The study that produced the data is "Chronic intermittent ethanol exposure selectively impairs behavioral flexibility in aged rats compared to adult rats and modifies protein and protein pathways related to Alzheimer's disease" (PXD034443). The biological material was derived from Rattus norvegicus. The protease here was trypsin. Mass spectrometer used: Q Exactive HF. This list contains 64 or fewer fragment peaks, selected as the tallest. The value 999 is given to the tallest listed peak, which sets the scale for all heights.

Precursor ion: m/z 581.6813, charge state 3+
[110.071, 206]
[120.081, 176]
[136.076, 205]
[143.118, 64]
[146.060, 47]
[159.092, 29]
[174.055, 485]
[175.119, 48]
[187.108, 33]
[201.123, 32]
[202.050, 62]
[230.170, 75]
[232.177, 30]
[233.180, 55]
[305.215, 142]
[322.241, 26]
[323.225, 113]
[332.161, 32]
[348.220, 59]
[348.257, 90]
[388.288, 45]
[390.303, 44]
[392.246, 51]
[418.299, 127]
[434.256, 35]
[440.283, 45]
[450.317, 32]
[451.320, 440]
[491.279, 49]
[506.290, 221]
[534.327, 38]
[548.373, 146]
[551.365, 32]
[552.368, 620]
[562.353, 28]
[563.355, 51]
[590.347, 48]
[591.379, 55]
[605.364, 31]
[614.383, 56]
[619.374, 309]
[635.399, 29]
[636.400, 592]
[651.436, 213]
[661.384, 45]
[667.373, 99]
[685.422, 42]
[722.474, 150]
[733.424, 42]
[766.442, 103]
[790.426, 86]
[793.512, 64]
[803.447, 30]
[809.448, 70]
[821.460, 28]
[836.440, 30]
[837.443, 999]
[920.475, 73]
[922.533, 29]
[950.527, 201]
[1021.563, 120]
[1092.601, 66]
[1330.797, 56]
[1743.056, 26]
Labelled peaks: immonium W (159.092), internal-VT (201.123), tag ion (305.215), internal-IW[+31.9898] (332.161), b1 (392.246), y1 (451.320), b2 (506.290), y2 (552.368), a3 (591.379), b3 (619.374), y3 (651.436), y4 (722.474), y5 (793.512), a4 (809.448), b4 (837.443), a5 (922.533), b5 (950.527), b6 (1021.563), b7 (1092.601)
Peptide matches:
  [+304.2071]-SNIW[+31.9898]LAAVTK[+304.2071]	0.90
Precursor mass error: -0.2 ppm; Backbone bonds with an ion: 9 of 9